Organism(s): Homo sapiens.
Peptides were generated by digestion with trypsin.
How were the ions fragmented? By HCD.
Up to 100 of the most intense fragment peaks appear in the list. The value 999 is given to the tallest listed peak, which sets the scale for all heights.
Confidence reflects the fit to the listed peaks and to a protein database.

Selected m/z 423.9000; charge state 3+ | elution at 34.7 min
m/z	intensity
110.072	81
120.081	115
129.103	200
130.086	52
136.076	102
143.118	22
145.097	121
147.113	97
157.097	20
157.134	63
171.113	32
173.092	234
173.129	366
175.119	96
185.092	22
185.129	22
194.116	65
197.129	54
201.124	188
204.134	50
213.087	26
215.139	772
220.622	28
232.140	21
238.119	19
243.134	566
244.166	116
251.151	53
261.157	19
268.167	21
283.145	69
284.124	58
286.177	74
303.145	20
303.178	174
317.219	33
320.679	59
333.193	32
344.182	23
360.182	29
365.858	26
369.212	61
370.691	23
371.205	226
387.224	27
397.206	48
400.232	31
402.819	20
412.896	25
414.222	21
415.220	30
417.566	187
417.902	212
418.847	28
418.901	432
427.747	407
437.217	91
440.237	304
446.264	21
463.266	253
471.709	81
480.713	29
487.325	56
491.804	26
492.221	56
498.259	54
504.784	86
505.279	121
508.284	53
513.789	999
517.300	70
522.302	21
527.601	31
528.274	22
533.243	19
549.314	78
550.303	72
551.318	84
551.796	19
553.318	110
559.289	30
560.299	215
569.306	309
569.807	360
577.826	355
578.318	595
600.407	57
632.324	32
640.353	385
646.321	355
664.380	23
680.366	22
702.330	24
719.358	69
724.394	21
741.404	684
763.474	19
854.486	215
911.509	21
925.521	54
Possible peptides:
1. IETALTSLHQR selected as M+1 75%
2. other 25%
Neutral mass: 1268.678 Da (M+1 peak)
Fragment ions:
ion	m/z
imm H	110.072
int(TA-CO)	145.097
int(AL-CO)	157.134
int(TA)	173.092
int(SL-CO)	173.129
y1	175.119
int(AL)	185.129
int(SL)	201.124
a2	215.139
y3²⁺	220.622
b2	243.134
int(LH)	251.151
int(TAL-H2O)	268.167
int(TAL)	286.177
y2	303.178
y5²⁺	320.679
b3	344.182
y6²⁺	371.205
a4	387.224
b4-H2O	397.206
b4	415.220
prec-H2O³⁺	417.566
prec-H2O³⁺ isotope	417.902
y7²⁺	427.747
y3	440.237
y8²⁺	463.266
y9-H2O²⁺	504.784
y9-NH3²⁺	505.279
y9²⁺	513.789
y4	553.318
y10-H2O²⁺	569.306
y10-H2O²⁺ isotope	569.807
y5	640.353
y6	741.404
y7	854.486
y8	925.521